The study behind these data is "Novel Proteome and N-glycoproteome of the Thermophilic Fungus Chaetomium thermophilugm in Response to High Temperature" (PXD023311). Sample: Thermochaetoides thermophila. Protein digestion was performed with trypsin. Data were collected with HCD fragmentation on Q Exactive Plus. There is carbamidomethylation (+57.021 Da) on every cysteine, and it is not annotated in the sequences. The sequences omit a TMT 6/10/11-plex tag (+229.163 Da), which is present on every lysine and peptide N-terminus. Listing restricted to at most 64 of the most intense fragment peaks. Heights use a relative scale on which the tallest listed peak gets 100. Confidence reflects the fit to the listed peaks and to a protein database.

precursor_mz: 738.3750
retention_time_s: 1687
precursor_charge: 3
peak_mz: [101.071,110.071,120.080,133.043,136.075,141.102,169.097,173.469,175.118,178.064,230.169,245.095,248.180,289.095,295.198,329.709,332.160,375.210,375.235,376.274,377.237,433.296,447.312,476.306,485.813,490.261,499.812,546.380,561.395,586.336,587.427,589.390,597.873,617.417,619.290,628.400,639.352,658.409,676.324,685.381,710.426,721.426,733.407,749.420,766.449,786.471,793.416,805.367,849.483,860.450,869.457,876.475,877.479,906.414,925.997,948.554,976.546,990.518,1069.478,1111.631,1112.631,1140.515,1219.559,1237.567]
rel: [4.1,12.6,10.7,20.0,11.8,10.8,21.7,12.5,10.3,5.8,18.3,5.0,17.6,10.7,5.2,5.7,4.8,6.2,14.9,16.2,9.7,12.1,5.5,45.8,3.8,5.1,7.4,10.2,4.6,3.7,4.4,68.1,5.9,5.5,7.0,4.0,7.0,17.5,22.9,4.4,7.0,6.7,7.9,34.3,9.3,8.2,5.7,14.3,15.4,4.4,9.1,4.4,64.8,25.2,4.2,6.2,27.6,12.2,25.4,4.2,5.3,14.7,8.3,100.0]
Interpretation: FVICQVPAYTEGEDSLR
Confidence in the match: firm, 99%
Runners-up: -
Modifications: only the fixed ones
Molecular formula: C95[13C]4H154N23[15N]O31S
Calculated monoisotopic mass: 2212.1037 Da
Share of listed intensity explained: 72%
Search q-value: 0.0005
Taxon: Chaetomium thermophilum
Measured neutral mass: 2212.103 Da
Peak assignments: y(1) (175.118) | y(3) (375.235) | y(4) (490.261) | y(6) (676.324) | y(7) (805.367) | y(8) (906.414) | y(9) (1069.478) | y(10) (1140.515) | y(11) (1237.567) | y(11)++ (619.290) | b(1) (377.237) | b(2) (476.306) | b(3) (589.390) | b(4) (749.420) | b(5) (877.479) | b(6) (976.546) | y(11)-H2O (1219.559) | b(5)-NH3 (860.450) | a(3) (561.395) | a(4) (721.426) | a(5) (849.483) | a(6) (948.554) | internal-PA-CO (141.102) | internal-PA (169.097) | internal-CQ (289.095) | internal-PAY (332.160) | imm. Q (101.071) | imm. F (120.080) | imm. C(cam) (133.043) | imm. Y (136.075) | whole tag (230.169)